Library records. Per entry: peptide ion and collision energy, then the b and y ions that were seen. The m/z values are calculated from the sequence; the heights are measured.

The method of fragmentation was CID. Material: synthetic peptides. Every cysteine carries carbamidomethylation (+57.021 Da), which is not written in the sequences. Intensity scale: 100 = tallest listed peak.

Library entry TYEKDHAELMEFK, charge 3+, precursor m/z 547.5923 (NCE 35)
265.118,19.27 b2
277.636,4.82 y4++
294.181,47.00 y2
334.178,16.87 y5++
387.674,6.02 b6++
394.161,3.61 b3
398.699,2.41 y6++
423.224,15.66 y3
434.218,13.26 y7++
487.714,10.85 b8++
502.747,12.05 y8++
522.256,2.41 b4
554.264,4.82 y4
560.261,3.61 y9++
609.777,6.02 b10++
624.308,18.07 y10++
637.283,3.61 b5
667.348,26.51 y5
674.298,69.87 b11++
688.829,100.00 y11++
747.832,6.02 b12++
770.361,15.66 y12++
774.342,6.02 b6
796.391,21.69 y6
845.379,1.20 b7
867.428,13.26 y7
974.421,2.41 b8
1004.487,1.20 y8
1087.505,1.20 b9

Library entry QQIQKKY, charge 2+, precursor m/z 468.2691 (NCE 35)
182.081,29.54 y1
257.124,40.92 b2
310.176,40.92 y2
340.211,6.82 y5++
370.208,22.73 b3
377.732,100.00 b6++
404.240,9.09 y6++
438.271,25.00 y3
498.267,13.64 b4
566.330,20.46 y4
626.362,9.09 b5
679.414,34.08 y5
754.457,9.09 b6

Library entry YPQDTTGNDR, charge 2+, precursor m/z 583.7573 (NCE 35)
175.119,2.00 y1
261.123,8.00 b2
290.146,2.00 y2
332.156,1.00 y6++
389.182,4.00 b3
389.670,1.00 y7++
404.189,2.00 y3
453.699,6.00 y8++
461.210,12.00 y4
502.226,100.00 y9++
504.209,11.00 b4
562.258,13.00 y5
605.257,2.00 b5
663.306,20.00 y6
778.333,21.00 y7
906.391,22.00 y8
992.396,5.00 b9
1003.444,2.00 y9

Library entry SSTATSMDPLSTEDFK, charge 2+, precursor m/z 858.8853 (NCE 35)
294.181,7.00 y2
347.156,3.00 b4
409.208,6.00 y3
448.204,6.00 b5
535.236,4.00 b6
538.251,9.00 y4
639.298,21.00 y5
666.276,9.00 b7
685.811,5.00 y12++
721.329,8.00 y13++
726.330,30.00 y6
771.853,17.00 y14++
781.303,40.99 b8
815.369,2.00 y15++
839.415,3.00 y7
936.467,100.00 y8
991.440,17.00 b10
1051.494,93.02 y9
1078.472,9.00 b11
1179.520,5.00 b12
1182.535,42.99 y10
1269.567,54.98 y11
1308.562,5.00 b13
1370.614,30.00 y12
1423.589,8.00 b14
1441.651,6.00 y13
1570.658,7.00 b15

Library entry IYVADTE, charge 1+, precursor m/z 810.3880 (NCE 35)
249.108,11.00 y2
277.155,18.01 b2
364.135,4.00 y3
376.223,23.00 b3
435.172,18.99 y4
447.260,24.00 b4
534.241,64.01 y5
562.287,58.98 b5
663.335,100.00 b6
697.304,17.00 y6

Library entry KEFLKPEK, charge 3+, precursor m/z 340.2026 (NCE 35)
129.576,13.00 b2++
147.113,22.00 y1
187.108,22.00 y3++
251.155,3.00 y4++
258.145,6.00 b2
259.652,2.00 b4++
276.155,2.00 y2
307.697,4.00 y5++
323.700,7.00 b5++
373.208,68.02 y3
381.231,22.00 y6++
405.213,3.00 b3
436.747,100.00 b7++
445.753,66.02 y7++
501.303,24.00 y4
518.297,24.00 b4
614.387,2.00 y5
646.392,3.00 b5

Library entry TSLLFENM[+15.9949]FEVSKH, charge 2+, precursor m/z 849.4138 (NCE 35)
284.172,31.57 y2
302.171,21.06 b3
371.204,36.84 y3
415.255,15.78 b4
470.272,26.32 y4
504.234,5.26 y8++
562.324,10.53 b5
599.315,21.06 y5
642.290,57.91 y10++
691.366,10.53 b6
698.832,73.68 y11++
746.383,36.84 y6
755.374,73.68 y12++
798.890,21.06 y13++
805.409,10.53 b7
893.419,21.06 y7
952.444,10.53 b8
1007.461,78.96 y8
1099.513,5.26 b9
1136.504,84.23 y9
1228.555,21.06 b10
1283.573,100.00 y10
1327.624,31.57 b11
1396.657,21.06 y11
1414.656,10.53 b12
1542.751,21.06 b13

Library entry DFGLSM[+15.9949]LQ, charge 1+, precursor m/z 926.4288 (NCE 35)
407.196,4.00 y3
433.208,2.00 b4
494.228,13.00 y4
520.240,1.00 b5
607.312,4.00 y5
664.333,22.00 y6
667.276,18.99 b6
780.360,100.00 b7
811.402,4.00 y7

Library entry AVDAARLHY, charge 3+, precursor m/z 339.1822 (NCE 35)
171.113,8.00 b2
365.703,2.00 y6++
423.217,100.00 y7++
472.751,6.00 y8++

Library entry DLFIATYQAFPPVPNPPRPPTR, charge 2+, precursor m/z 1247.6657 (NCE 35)
470.272,6.00 y4
489.271,1.00 b4
661.356,1.00 b6
662.878,6.00 y12++
736.412,3.00 y13++
771.931,2.00 y14++
820.479,8.00 y7
835.960,1.00 y15++
917.492,5.00 y16++
934.522,1.00 y8
968.015,2.00 y17++
1003.534,3.00 y18++
1023.515,5.00 b9
1031.574,5.00 y9
1060.076,2.00 y19++
1133.610,4.00 y20++
1170.583,2.00 b10
1190.152,100.00 y21++
1227.696,1.00 y11
1324.748,11.00 y12
1471.817,2.00 y13
1542.854,1.00 y14

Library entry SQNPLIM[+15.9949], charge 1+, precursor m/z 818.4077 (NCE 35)
279.137,5.00 y2
392.221,1.00 y3
489.274,70.02 y4
540.278,11.00 b5
603.317,23.00 y5
653.362,100.00 b6

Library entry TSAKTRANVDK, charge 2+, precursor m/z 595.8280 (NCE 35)
262.140,7.00 y2
361.208,2.00 y3
415.728,5.00 b8++
465.262,8.00 b9++
466.270,8.00 y8++
475.251,2.00 y4
489.267,6.00 b5
501.788,23.00 y9++
522.775,100.00 b10++
545.304,11.00 y10++
546.288,7.00 y5
645.368,4.00 b6
702.389,4.00 y6
716.405,5.00 b7
803.437,25.00 y7
830.448,9.00 b8
929.516,24.00 b9
931.532,5.00 y8
1002.569,3.00 y9
1044.543,34.01 b10

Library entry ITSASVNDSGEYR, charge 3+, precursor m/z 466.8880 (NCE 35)
175.119,4.88 y1
215.139,4.88 b2
262.627,7.32 y4++
306.143,24.39 y5++
338.182,31.71 y2
363.656,19.51 y6++
373.208,12.19 b4
420.678,78.03 y7++
460.240,48.78 b5
513.728,17.08 y9++
524.246,100.00 y4
549.247,2.44 y10++
559.309,12.19 b6
592.763,9.75 y11++
611.278,29.27 y5
643.286,7.32 y12++
673.352,7.32 b7
726.305,19.51 y6
788.378,7.32 b8
840.348,7.32 y7

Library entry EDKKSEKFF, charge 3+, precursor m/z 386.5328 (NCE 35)
166.086,13.79 y1
313.155,3.45 y2
329.166,13.79 y5++
359.174,6.89 b6++
441.250,3.45 y3
457.261,62.06 y7++
496.756,100.00 b8++